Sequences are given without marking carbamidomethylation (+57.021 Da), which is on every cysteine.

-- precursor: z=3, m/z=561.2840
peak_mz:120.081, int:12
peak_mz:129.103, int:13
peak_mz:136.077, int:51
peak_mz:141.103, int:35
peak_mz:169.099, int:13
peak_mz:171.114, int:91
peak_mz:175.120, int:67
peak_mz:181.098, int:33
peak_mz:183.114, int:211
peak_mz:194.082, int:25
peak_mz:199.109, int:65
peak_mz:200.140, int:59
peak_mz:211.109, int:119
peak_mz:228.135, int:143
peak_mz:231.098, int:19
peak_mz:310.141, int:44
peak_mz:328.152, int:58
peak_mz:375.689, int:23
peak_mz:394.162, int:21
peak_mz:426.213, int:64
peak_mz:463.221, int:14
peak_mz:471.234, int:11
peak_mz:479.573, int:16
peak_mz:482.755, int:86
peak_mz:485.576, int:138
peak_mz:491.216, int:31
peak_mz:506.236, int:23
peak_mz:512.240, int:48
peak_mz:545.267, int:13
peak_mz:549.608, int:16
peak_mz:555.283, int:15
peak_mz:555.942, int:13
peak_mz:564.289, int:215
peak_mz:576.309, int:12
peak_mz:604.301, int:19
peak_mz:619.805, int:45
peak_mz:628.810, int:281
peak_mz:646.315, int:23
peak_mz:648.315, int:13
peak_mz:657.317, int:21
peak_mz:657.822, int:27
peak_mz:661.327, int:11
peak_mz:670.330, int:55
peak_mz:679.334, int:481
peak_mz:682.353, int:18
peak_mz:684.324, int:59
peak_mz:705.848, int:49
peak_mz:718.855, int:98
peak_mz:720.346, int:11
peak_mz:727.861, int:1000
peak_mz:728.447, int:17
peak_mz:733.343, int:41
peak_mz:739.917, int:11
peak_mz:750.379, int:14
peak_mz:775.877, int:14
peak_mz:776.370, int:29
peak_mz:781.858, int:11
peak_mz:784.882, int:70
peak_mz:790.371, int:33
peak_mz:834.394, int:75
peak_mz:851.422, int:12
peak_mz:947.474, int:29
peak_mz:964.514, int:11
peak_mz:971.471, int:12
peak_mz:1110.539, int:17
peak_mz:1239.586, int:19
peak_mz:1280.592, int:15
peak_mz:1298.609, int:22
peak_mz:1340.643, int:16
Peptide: LNPTEYLTSTACRR
P(correct): 99%
Modifications: only the fixed ones
Formula: C70H116N22O24S
Explained intensity: 82%
Cleavages seen: 9 of 13
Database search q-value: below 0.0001
From protein: SWI/SNF complex subunit SMARCC2 (LOC113499562, A0A7E5W5W6)
Organism: Trichoplusia ni
Order not shown by the fragments: S9-R13
Fragment annotation: y1 at 175.120 | y6 at 750.379 | y6²⁺ at 375.689 | y7 at 851.422 | y7²⁺ at 426.213 | y8²⁺ at 482.755 | y9²⁺ at 564.289 | y10²⁺ at 628.810 | y11²⁺ at 679.334 | y12²⁺ at 727.861 | y12³⁺ at 485.576 | y13²⁺ at 784.882 | b2 at 228.135 | b5 at 555.283 | y4-NH3 at 545.267 | y5-NH3 at 646.315 | y6-NH3 at 733.343 | y7-NH3 at 834.394 | y8-NH3 at 947.474 | y9-NH3 at 1110.539 | y10-NH3 at 1239.586 | y10-H2O²⁺ at 619.805 | y11-NH3 at 1340.643 | y11-H2O²⁺ at 670.330 | y12-H2O²⁺ at 718.855 | y13-H2O²⁺ at 775.877 | y13-NH3²⁺ at 776.370 | b2-NH3 at 211.109 | a2 at 200.140 | PT-CO internal at 171.114 | PT-H2O internal at 181.098 | PT internal at 199.109 | TE internal at 231.098 | PTE-H2O internal at 310.141 | PTE internal at 328.152 | TEY internal at 394.162 | PTEY internal at 491.216 | PTEYL internal at 604.301 | immonium Y at 136.077

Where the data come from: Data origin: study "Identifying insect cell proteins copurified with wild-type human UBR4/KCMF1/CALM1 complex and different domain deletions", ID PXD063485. Derived from Trichoplusia ni. Conditions of this sample: strain: High Five cells; material: purified recombinant human UBR4/KCMF1/CALM1 complex with copurified insect proteins; extract: HisTrap affinity and size-exclusion purification. Cleaved with trypsin. For these measurements the instrument was Orbitrap Exploris 480 and fragmentation was done by HCD.